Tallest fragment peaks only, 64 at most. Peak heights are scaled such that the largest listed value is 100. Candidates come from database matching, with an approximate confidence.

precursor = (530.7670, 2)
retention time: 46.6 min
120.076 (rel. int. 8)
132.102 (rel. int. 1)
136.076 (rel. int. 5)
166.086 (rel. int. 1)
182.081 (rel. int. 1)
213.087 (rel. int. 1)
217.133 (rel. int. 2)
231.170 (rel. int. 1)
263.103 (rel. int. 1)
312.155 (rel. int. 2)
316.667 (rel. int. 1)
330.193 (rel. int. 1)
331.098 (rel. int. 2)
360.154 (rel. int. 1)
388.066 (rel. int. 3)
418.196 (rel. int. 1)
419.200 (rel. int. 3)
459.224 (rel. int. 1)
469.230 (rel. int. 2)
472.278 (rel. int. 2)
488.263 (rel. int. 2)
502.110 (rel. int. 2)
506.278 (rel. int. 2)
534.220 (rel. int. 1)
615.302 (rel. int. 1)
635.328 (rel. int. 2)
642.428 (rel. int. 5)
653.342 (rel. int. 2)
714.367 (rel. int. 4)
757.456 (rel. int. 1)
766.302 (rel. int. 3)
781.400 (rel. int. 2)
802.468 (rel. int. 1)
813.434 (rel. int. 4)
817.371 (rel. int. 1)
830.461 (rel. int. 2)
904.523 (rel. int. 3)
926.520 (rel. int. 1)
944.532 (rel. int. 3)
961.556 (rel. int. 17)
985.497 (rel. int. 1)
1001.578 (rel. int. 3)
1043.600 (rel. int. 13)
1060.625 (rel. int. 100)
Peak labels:
ion	m/z
y1	166.086
y2-NH3	263.103
b3-H2O	330.193
b5-H2O	488.263
b5	506.278
b6-H2O	635.328
b6	653.342
b7	781.400
Plausible peptides:
* HPIASFQNF (confidence 90%)
Formula: C50H69N13O13; Theoretical neutral mass: 1059.5138 Da; Precursor mass error: +5.3 ppm; Cleavages seen: 4 of 8; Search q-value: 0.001; Neutral mass: 1059.519 Da; Order not shown by the fragments: H1-S5
Further peaks fit a co-eluting peptide: RFDGRVVLV (2+), giving y2 231.170, y6 642.428, y7 757.456, b7 830.461, y8 904.523

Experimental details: organism=Homo sapiens. The sample: strain: C1R.B*35:01; material: B-lymphoblastoid cells; genotype: transfected with HLA-B*35:01; treatment: uninfected; extract: HLA class I peptides immunopurified with W6/32 antibody; fraction: pool 1. Which protease was used? None; the peptides were measured undigested. The instrument was Q Exactive.